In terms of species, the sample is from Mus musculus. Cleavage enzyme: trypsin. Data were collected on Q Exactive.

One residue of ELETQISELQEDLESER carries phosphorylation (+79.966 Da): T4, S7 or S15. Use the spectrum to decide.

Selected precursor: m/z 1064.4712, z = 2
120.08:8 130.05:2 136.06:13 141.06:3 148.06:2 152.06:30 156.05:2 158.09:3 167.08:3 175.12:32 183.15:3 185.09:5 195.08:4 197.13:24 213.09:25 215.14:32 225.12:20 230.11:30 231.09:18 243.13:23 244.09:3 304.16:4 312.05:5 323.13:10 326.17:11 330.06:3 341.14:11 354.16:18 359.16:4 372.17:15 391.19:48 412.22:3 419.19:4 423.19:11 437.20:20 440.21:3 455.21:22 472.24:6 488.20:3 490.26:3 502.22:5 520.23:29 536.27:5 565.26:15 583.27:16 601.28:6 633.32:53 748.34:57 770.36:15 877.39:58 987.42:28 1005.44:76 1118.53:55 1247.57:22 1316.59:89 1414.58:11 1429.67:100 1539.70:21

b(5) at 601.28 and y(11) at 1414.58 will fit S7 but will not fit T4. Modification at S7 explains y(6) at 748.34, y(7) at 877.39 and y(8) at 1005.44; modification at S15 does not. It is on S7, making the peptide ELETQIS[Phospho]ELQEDLESER.

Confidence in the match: 99%
Annotation:
1429.67: y(12)-H3PO4
1316.59: y(11)-H3PO4
1005.44: y(8)
877.39: y(7)
748.34: y(6)
1118.53: y(9)
633.32: y(5)
391.19: y(3)
215.14: a(2)
175.12: y(1)
230.11: internal TQ
520.23: y(4)
987.42: y(8)-H2O
213.09: internal ET-H2O
243.13: b(2)
455.21: b(4)-H2O
1247.57: y(10)
225.12: b(2)-H2O
231.09: internal ET
354.16: b(3)-H2O
583.27: b(5)-H2O
372.17: b(3)
1414.58: y(11)
341.14: internal ETQ-H2O
472.24: internal LETQ
601.28: b(5)
502.22: y(4)-H2O
304.16: y(2)
359.16: internal ETQ
158.09: y(1)-NH3